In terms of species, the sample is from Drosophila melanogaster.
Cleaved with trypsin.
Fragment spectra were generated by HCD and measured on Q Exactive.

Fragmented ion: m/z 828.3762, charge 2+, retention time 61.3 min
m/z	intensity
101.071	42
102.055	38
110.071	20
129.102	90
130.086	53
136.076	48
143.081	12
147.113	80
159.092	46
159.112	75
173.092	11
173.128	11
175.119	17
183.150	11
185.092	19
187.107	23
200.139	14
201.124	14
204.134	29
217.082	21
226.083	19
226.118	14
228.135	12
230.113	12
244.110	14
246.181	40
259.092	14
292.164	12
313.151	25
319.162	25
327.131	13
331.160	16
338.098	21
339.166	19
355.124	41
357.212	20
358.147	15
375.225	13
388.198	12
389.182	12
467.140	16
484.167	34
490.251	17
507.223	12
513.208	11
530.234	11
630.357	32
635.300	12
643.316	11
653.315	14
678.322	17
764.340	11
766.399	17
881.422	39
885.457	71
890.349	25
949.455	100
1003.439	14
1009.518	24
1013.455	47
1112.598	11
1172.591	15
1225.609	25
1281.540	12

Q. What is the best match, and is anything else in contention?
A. [Gln->pyro-Glu]-QNEEYKDLYDEVK
Chance of being right: 99%

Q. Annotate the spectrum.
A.
* 101.071 = immonium Q
* 102.055 = immonium E
* 129.102 = y1-H2O
* 130.086 = y1-NH3
* 136.076 = immonium Y
* 147.113 = y1
* 226.083 = b2
* 246.181 = y2
* 327.131 = a3
* 338.098 = b3-NH3
* 355.124 = b3
* 357.212 = y3-H2O
* 375.225 = y3
* 467.140 = b4-NH3
* 484.167 = b4
* 490.251 = y4
* 635.300 = y5-H2O
* 653.315 = y5
* 764.340 = y12-NH3^2
* 766.399 = y6
* 881.422 = y7
* 890.349 = b7
* 1003.439 = b8
* 1009.518 = y8
* 1172.591 = y9
* 1281.540 = b10

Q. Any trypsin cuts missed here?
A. 1 skipped, after K6.

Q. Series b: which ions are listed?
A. b2, b3, b4, b7, b8 and b10.

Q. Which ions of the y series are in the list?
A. y1, y2, y3, y4, y5, y6, y7, y8 and y9.

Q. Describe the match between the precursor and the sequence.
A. theoretical_mz=828.3754; error=+1.0 ppm.